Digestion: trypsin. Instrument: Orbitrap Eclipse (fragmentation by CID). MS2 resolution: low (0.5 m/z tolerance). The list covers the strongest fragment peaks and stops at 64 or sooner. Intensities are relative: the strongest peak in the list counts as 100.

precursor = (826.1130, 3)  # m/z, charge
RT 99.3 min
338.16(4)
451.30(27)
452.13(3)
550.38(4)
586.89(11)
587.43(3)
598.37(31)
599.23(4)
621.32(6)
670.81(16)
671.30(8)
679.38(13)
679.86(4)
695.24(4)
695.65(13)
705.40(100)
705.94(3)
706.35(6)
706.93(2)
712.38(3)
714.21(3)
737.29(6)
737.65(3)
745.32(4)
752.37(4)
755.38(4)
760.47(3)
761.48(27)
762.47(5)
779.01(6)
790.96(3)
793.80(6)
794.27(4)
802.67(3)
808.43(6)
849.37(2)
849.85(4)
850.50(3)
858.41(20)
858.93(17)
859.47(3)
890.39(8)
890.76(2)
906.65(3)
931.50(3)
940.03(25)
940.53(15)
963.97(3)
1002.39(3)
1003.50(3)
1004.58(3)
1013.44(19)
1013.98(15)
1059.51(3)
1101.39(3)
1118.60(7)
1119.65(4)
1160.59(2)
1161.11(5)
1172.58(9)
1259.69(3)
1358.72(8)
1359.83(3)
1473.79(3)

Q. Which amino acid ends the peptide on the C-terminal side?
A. That is lysine (K).

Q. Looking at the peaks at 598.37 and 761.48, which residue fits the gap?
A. Taking the difference yields 163.11, in agreement with tyrosine (Y), residue mass 163.06.

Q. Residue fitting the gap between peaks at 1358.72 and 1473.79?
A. gap=115.07; residue=aspartate (D); residue mass=115.03

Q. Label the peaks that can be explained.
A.
y1+ +K[TMTpro] 451.30
y2+ +F 598.37
y3+ +Y 761.48
y4+ +E 890.39
y6+ +DL 1118.60
b5+ 858.41
b7+ +SN 1059.51
b8+ +L 1172.58
b8++ 586.89
b9+ +S 1259.69
b10+ +V 1358.72
b10++ 679.86
b11+ +D 1473.79
b13++ +LE 858.93
b14++ +Y 940.03
b15++ +F 1013.98
b9-H2O++ 621.32
b10-H2O++ 670.81
y2+ iso1 599.23
y3+ iso1 762.47
y6+ iso1 1119.65
b10+ iso1 1359.83

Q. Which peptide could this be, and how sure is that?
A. [TMTpro]-FYVSGSNLSVDLEYFK[TMTpro]
Confidence: 0.99

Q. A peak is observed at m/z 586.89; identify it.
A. m/z 586.89: b8++, the first 8 residues (FYVSGSNL), charge 2+.